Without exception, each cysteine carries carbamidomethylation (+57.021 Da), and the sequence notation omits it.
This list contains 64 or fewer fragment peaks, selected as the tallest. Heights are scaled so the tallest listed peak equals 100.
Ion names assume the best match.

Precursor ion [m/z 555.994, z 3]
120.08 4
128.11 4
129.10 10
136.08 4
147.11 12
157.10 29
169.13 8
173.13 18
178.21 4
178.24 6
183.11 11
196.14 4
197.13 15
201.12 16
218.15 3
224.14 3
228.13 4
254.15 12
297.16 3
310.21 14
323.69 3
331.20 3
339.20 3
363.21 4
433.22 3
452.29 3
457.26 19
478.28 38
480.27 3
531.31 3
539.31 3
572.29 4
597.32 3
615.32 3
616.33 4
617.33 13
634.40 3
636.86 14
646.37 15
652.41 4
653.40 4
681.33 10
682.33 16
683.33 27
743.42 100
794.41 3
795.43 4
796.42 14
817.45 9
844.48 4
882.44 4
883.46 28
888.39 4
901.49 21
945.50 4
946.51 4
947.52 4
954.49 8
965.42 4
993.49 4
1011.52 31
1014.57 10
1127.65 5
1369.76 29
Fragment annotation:
129.10,y1-H2O+
147.11,y1+
169.13,internal-PV-CO
173.13,a2+
183.11,b2-H2O+
197.13,internal-PV
201.12,b2+
254.15,b3-H2O+
310.21,internal-PVL
323.69,y6++
339.20,internal-AAPV
478.28,y4+
539.31,b6+
597.32,internal-PPAPPH
634.40,b7-H2O+
646.37,y6+
652.41,b7+
653.40,y13-H2O++
743.42,y7+
844.48,y8+
901.49,y9+
1014.57,y10+
1127.65,y11+
Top hit: VTAAPVLLGTPPAPPHK
P(correct): 0.99
Modifications: none | Formula: C78H128N20O20 | Monoisotopic mass: 1664.9614 Da | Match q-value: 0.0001 | From protein: Inositol hexakisphosphate and diphosphoinositol-pentakisphosphate kinase (LOC113491732, A0A7E5V8R7) | Position in protein: 1185-1201 | Organism: Trichoplusia ni

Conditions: Organisms in this study: Spodoptera frugiperda and Trichoplusia ni. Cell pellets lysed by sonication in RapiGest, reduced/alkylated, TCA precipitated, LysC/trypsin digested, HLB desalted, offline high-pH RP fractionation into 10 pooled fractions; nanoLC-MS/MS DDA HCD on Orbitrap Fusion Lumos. Conditions of this sample: strain: High Five; material: cells; extract: tryptic peptides, high pH reversed-phase prefractionated; method: MaxQuant Andromeda peak list, HCD FTMS. Digest: trypsin. Fragment m/z values are singly charged equivalents where a charge could be assigned, and as recorded otherwise.